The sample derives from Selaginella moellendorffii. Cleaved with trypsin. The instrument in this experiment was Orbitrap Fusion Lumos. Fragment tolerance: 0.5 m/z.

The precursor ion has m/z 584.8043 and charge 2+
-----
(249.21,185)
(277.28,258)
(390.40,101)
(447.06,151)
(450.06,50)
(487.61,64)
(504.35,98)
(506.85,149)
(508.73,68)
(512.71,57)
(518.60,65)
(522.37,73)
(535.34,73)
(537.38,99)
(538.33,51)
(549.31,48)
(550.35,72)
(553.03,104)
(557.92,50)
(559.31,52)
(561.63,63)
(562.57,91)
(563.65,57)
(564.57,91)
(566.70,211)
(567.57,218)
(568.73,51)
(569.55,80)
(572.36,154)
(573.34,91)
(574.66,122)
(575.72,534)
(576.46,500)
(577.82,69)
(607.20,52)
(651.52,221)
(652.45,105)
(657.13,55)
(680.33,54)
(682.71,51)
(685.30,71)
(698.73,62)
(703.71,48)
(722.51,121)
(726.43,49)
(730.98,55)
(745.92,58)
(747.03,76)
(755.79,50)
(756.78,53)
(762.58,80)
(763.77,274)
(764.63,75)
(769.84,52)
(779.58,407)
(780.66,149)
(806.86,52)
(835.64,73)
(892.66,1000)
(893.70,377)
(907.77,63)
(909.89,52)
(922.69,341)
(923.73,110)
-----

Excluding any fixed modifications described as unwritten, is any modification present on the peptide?
Nope.

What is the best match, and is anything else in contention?
YLLQNFQDK 98%

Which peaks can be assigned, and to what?
y4 537.38 | y5 651.52 | y6 779.58 | y7 892.66 | y7(2+) 447.06 | b2 277.28 | b4 518.60 | b7 907.77 | a2 249.21 | y3 or b3 390.40 | p-H2O(2+) 575.72 | y5 iso1 652.45 | y6 iso1 780.66 | y7 iso1 893.70

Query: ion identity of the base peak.
The peak at m/z 892.66 belongs to y7, i.e. the last 7 residues (LQNFQDK), charge 1+.

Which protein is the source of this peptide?
Uncharacterized protein (SELMODRAFT_414066, D8RRI8), residues 201 to 209 (not unique: other genes encoding it, 1).

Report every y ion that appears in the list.
y4, y5, y6 and y7.